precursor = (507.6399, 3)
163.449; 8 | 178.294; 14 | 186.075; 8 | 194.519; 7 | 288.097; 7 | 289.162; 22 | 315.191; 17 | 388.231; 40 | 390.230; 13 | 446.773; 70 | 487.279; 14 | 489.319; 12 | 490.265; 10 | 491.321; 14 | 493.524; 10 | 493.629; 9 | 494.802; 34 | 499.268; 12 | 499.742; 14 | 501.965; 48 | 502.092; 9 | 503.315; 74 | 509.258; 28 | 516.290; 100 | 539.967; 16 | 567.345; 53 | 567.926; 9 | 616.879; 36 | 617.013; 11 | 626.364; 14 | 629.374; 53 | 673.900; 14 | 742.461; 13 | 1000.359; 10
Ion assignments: nothing assigned
Best candidate: no reliable match
Precursor neutral mass: 1519.898 Da

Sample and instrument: Organism of origin: Mus musculus. Recorded for this sample: strain: mouse embryonic stem cells; material: nuclear extract; treatment: DSSO cross-linking; extract: anti-ARID1A immunoprecipitation, high-pH reversed-phase fractionated. The protein sample was treated with trypsin for digestion. Instrument used: Orbitrap Fusion Lumos. Fragmentation used: CID.